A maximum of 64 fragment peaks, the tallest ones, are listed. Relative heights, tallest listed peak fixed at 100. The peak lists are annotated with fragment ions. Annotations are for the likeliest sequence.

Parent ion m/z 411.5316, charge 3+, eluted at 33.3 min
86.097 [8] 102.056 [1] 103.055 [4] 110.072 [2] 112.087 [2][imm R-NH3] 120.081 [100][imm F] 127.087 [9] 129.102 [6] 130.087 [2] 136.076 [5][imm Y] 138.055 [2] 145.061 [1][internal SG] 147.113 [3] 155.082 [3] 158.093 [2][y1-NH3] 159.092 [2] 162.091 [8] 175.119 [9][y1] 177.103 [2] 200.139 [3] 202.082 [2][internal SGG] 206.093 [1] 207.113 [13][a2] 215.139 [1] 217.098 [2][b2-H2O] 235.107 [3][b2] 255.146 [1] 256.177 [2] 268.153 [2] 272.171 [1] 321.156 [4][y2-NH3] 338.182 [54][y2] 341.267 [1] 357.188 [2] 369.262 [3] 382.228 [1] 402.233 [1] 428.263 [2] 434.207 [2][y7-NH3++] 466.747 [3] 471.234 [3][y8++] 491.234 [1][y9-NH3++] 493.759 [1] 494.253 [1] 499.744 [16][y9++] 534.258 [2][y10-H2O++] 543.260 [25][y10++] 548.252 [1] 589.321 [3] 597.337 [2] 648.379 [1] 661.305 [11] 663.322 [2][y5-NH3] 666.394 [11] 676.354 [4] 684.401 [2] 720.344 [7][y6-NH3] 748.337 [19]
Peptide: FSGGFGARDYR - 0.99
Calculated monoisotopic mass: 1231.5734 Da; Neutral mass: 1231.573 Da; Stretches of unproven order: G4-D9

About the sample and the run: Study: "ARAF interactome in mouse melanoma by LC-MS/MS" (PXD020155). Material from Mus musculus was analysed. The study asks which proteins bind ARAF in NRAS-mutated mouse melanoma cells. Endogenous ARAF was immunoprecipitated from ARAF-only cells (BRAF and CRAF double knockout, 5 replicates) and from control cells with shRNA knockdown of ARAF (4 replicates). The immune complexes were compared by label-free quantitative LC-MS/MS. The sample: strain: NRAS-mutated mouse melanoma cells; material: cultured melanoma cells; medium: HAM F-12 with 10% fetal bovine serum; extract: anti-ARAF immunoprecipitation, on-bead tryptic digest. Proteins were proteolysed with trypsin. Peptides were fragmented with HCD and the spectra were recorded on Q Exactive HF-X.